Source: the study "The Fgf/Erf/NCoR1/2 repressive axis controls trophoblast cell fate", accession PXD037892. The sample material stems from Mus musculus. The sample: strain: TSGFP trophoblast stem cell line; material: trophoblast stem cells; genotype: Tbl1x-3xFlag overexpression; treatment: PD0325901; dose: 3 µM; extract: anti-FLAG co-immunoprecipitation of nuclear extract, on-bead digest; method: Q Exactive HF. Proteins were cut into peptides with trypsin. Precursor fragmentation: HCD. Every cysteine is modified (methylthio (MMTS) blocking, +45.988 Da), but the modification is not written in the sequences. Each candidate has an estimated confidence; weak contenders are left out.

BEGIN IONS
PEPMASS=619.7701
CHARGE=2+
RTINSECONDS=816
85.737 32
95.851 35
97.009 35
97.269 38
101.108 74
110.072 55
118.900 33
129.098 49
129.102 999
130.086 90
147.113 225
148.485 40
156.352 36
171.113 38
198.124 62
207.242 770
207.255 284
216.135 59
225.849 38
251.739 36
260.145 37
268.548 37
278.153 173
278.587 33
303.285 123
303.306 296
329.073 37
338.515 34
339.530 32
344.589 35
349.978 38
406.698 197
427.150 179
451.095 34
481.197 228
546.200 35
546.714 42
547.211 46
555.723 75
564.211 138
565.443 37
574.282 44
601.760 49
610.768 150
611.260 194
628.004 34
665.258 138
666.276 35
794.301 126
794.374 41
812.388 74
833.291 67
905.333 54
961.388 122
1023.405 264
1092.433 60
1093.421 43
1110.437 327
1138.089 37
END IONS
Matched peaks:
y1: 147.113
y2: 278.153
y3: 427.150
y4: 564.211
y5: 665.258
y6: 794.301
y8: 1023.405
y9: 1110.437
y9^2: 555.723
b2: 216.135
b5: 574.282
b7: 812.388
b7^2: 406.698
b8: 961.388
b8^2: 481.197
b9: 1092.433
b9^2: 546.714
y1-H2O: 129.102
y1-NH3: 130.086
y2-H2O: 260.145
y4-H2O: 546.200
y7-NH3: 905.333
y9-NH3: 1093.421
y9-NH3^2: 547.211
b2-H2O: 198.124
b7-H2O: 794.374
a1: 101.108
precursor-H2O^2: 610.768
precursor-NH3^2: 611.260
imm(H): 110.072
Putative peptide: KSTQETHCMK, 0.99
Mods: only the fixed ones
Molecular formula: C48H83N15O17S3
Cleavages seen: 8 of 9
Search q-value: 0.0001
From protein: E3 ubiquitin-protein ligase TRIM21 (Trim21, Q62191)
Location: 89-98
Precursor neutral mass: 1237.526 Da
Order taken from the database: T3-Q4